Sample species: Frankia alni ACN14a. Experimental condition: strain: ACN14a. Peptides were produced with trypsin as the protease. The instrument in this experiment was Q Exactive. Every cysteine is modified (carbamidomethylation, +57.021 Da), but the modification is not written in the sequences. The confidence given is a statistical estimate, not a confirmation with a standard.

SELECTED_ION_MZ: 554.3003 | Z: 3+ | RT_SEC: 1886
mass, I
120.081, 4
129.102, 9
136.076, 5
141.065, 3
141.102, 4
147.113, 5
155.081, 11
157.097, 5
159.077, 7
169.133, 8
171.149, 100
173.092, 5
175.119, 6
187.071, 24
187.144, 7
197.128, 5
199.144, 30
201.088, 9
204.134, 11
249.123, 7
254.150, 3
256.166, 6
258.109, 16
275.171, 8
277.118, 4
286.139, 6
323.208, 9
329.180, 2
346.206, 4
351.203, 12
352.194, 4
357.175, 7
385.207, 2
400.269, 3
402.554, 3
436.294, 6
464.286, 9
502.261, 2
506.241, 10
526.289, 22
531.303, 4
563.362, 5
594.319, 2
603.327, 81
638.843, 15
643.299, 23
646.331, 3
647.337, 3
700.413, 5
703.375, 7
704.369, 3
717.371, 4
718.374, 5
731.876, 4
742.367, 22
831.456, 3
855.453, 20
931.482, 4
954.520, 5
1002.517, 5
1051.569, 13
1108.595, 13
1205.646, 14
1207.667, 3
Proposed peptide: VVGEAPGPVLVHCAAGK
Probability: 99%
Alternative assignments: none
Modifications: only the fixed ones | Calculated mass: 1659.8767 Da | Precursor mass error: +1.4 ppm | Explained intensity: 83% | Bonds covered: 15 of 16 | Organism: Frankia alni | Observed mass: 1659.879 Da | Stretches of unproven order: none
Peak assignments: 129.102 [y1-H2O]; 147.113 [y1]; 155.081 [internal PG]; 157.097 [internal VG]; 159.077 [internal GE-CO]; 169.133 [internal PV-CO]; 171.149 [a2]; 173.092 [internal EA-CO]; 187.071 [internal GE]; 197.128 [internal PV]; 199.144 [b2]; 201.088 [internal EA]; 204.134 [y2]; 254.150 [internal GPV]; 256.166 [b3]; 258.109 [internal GEA]; 275.171 [y3]; 286.139 [internal VGE]; 329.180 [y4-NH3]; 346.206 [y4]; 351.203 [internal PGPV]; 357.175 [internal VGEA]; 385.207 [b4]; 464.286 [internal PGPVL]; 506.241 [y5]; 526.289 [y10²⁺]; 603.327 [y12²⁺]; 638.843 [y13²⁺]; 643.299 [y6]; 703.375 [y14²⁺]; 731.876 [y15²⁺]; 742.367 [y7]; 855.453 [y8]; 954.520 [y9]; 1051.569 [y10]; 1108.595 [y11]; 1205.646 [y12]